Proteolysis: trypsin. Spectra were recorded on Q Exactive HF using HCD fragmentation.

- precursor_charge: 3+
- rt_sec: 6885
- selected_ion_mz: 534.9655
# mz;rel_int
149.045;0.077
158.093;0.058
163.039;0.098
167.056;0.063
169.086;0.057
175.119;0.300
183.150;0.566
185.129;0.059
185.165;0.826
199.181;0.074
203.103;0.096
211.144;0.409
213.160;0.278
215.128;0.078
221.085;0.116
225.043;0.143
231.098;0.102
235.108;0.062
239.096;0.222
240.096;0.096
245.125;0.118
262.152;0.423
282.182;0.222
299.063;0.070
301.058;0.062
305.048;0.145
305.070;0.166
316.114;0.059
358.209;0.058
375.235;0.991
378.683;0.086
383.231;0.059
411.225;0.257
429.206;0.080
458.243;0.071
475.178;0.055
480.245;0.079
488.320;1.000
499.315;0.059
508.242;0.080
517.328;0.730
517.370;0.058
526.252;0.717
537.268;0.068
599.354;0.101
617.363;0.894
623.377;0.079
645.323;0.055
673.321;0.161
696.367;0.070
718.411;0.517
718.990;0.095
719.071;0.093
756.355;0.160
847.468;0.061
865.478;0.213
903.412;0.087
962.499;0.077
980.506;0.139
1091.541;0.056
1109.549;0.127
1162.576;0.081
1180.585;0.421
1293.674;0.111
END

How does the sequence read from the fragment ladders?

The precursor's neutral mass is 1601.875 Da, given m/z 534.9655 and charge 3+.

Reading from the C-terminal end, the y series starts at water plus a proton (19.018):
y1 175.119: +156.101 = R
y2 262.152: +87.033 = S
y3 375.235: +113.083 = L/I
y4 488.320: +113.085 = L/I
y5 617.363: +129.043 = E
y6 718.411: +101.048 = T
y7 865.478: +147.067 = F
y8 980.506: +115.028 = D
y9 1109.549: +129.043 = E
y10 1180.585: +71.036 = A
y11 1293.674: +113.089 = L/I
From the last y ion up to MH+: 309.21 = a gap, not read here

Take a proton (1.007) as the start and read the b series from the N-terminus:
b2 213.160: +212.153 = a gap consistent with L/I + V
b ion 623.377: +410.217 = a gap, not read here

Joining the ladders at b 213.160 and y 1293.674: 97.06 = P

From these steps alone: [212.153]PLAEDFTELLSR. L stands for leucine or isoleucine, which have the same mass.

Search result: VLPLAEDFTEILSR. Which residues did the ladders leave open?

- VL: calculated 212.152, observed 212.153
Total: 1601.866 Da calculated, 1601.875 Da from the precursor.

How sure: high, 99%
Assigned peaks:
158.09 → y1-NH3
175.12 → y1
183.15 → internal LP-CO
185.13 → internal LA
185.17 → a2
203.10 → internal TE-CO
211.14 → internal LP
213.16 → b2
231.10 → internal TE
245.13 → y2-NH3
262.15 → y2
282.18 → internal PLA
316.11 → internal AED
358.21 → y3-NH3
375.24 → y3
411.23 → internal PLAE
488.32 → y4
526.25 → internal PLAED
599.35 → y5-H2O
617.36 → y5
623.38 → b6
673.32 → internal PLAEDF
718.41 → y6
847.47 → y7-H2O
865.48 → y7
962.50 → y8-H2O
980.51 → y8
1091.54 → y9-H2O
1109.55 → y9
1162.58 → y10-H2O
1180.59 → y10
1293.67 → y11